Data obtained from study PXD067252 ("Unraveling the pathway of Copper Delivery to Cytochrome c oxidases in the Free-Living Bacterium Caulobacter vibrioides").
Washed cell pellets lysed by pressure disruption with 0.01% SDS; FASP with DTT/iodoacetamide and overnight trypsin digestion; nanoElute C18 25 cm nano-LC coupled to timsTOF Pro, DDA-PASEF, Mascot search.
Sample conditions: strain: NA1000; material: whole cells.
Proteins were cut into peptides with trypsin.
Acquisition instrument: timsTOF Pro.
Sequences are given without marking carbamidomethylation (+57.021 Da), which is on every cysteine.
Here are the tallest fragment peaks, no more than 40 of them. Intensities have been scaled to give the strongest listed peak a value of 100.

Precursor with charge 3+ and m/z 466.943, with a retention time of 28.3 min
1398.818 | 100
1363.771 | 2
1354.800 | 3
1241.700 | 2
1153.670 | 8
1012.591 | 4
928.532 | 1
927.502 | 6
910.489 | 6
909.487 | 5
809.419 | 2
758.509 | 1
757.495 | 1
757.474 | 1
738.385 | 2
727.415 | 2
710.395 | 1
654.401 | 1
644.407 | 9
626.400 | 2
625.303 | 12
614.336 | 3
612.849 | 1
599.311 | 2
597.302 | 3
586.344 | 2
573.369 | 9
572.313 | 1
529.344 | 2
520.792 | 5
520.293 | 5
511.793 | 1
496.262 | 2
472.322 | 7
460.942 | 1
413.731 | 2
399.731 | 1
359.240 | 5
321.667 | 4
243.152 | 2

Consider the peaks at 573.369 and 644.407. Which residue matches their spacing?
Taking the difference yields 71.038, in agreement with alanine (A), residue mass 71.037.

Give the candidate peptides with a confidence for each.
ARREEIATLIAR
Chance of being right: 0.99

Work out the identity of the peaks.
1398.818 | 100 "parent+"
1363.771 | 2 "unknown"
1354.800 | 3 "unknown"
1241.700 | 2 "unknown"
1153.670 | 8 "b10+"
1012.591 | 4 "unknown"
928.532 | 1 "unknown"
927.502 | 6 "b8+"
910.489 | 6 "b8-NH3+"
909.487 | 5 "b8-H2O+"
809.419 | 2 "b7-NH3+"
758.509 | 1 "unknown"
757.495 | 1 "y7+"
757.474 | 1 "unknown"
738.385 | 2 "b6-NH3+"
727.415 | 2 "unknown"
710.395 | 1 "unknown"
654.401 | 1 "unknown"
644.407 | 9 "y6+"
626.400 | 2 "y6-H2O+"
625.303 | 12 "b5-NH3+"
614.336 | 3 "unknown"
612.849 | 1 "b11++"
599.311 | 2 "unknown"
597.302 | 3 "unknown"
586.344 | 2 "y10++"
573.369 | 9 "y5+"
572.313 | 1 "unknown"
529.344 | 2 "unknown"
520.792 | 5 "b9++"
520.293 | 5 "unknown"
511.793 | 1 "b9-H2O++"
496.262 | 2 "b4-NH3+"
472.322 | 7 "y4+"
460.942 | 1 "parent-H2O+++"
413.731 | 2 "b7++"
399.731 | 1 "unknown"
359.240 | 5 "y3+"
321.667 | 4 "b5++"
243.152 | 2 "unknown"

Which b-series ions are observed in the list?
b5, b7, b8, b9, b10 and b11.

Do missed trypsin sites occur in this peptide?
2, after R2 and R3.

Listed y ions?
y3, y4, y5, y6, y7 and y10.